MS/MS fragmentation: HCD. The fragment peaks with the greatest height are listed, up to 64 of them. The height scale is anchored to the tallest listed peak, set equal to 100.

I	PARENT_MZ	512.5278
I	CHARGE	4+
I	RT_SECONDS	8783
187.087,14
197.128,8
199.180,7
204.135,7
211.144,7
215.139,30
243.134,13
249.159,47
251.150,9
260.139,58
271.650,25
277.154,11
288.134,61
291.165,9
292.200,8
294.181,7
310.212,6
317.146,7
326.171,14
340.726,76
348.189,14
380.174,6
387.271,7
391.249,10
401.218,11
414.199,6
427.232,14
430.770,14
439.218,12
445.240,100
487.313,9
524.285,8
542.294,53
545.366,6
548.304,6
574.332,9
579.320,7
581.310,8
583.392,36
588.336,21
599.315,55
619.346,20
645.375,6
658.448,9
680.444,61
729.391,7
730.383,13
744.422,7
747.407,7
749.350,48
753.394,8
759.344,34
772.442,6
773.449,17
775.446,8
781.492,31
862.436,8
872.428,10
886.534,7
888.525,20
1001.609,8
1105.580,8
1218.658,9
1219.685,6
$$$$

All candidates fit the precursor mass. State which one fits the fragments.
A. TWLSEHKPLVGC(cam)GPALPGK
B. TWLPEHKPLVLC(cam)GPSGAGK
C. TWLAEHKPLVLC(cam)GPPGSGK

Candidate C. The counts of b and y ions that match are 3 for A, 3 for B and 14 for C.

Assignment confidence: 0.99
Marked peaks:
- 204.14: y2
- 291.17: y3
- 348.19: y4
- 445.24: y5
- 542.29: y6
- 271.65: y6++
- 599.32: y7
- 759.34: y8
- 380.17: y8++
- 872.43: y9
- 288.13: b2
- 401.22: b3
- 588.34: b10++
- 753.39: b13++
- 427.23: y5-H2O
- 524.29: y6-H2O
- 581.31: y7-H2O
- 579.32: b10-H2O++
- 260.14: a2
- 211.14: internal PL
- 310.21: internal PLV